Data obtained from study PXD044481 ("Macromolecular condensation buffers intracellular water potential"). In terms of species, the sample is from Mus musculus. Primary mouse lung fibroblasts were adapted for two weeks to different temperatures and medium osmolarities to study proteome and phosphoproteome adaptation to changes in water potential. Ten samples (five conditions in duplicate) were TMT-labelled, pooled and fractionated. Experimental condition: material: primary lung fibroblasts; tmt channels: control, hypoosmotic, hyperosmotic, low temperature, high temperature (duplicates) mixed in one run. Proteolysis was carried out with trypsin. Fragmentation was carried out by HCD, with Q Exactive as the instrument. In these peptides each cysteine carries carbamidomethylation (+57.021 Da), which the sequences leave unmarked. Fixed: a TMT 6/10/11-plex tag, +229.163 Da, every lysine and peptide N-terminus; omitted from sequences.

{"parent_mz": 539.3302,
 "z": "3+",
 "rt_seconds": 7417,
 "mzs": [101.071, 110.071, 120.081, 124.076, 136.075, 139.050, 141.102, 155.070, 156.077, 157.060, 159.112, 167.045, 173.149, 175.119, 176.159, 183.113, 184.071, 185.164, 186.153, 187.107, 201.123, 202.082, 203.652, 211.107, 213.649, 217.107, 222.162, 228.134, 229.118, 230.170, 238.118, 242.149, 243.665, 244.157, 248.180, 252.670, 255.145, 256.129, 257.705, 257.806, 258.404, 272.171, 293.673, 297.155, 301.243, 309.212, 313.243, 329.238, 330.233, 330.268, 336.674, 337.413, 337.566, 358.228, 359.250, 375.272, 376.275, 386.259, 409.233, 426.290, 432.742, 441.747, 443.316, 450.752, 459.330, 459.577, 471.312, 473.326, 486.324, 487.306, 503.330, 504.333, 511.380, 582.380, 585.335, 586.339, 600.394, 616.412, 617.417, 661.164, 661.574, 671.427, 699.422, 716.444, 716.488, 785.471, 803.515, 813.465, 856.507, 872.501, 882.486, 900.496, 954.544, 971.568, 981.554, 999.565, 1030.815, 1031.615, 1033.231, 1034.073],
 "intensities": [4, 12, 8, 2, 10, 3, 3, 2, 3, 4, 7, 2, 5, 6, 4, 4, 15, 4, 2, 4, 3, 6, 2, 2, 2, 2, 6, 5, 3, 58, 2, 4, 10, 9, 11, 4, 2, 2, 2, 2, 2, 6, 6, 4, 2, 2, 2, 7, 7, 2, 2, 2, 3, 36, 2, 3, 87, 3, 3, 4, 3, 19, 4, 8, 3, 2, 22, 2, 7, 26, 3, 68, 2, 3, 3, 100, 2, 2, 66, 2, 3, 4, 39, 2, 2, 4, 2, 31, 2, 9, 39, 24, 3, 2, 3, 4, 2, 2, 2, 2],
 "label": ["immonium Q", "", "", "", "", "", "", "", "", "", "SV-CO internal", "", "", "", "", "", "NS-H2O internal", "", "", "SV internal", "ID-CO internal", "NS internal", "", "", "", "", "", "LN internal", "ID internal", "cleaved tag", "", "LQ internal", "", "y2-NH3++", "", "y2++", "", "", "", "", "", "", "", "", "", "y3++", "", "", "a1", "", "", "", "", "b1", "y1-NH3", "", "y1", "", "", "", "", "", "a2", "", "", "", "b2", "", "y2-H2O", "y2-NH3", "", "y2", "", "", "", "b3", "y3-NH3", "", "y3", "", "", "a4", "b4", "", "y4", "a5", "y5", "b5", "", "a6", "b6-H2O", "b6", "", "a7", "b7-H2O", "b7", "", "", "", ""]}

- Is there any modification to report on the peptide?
  None.

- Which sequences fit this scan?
  1. QIDLNSVLQK | 0.99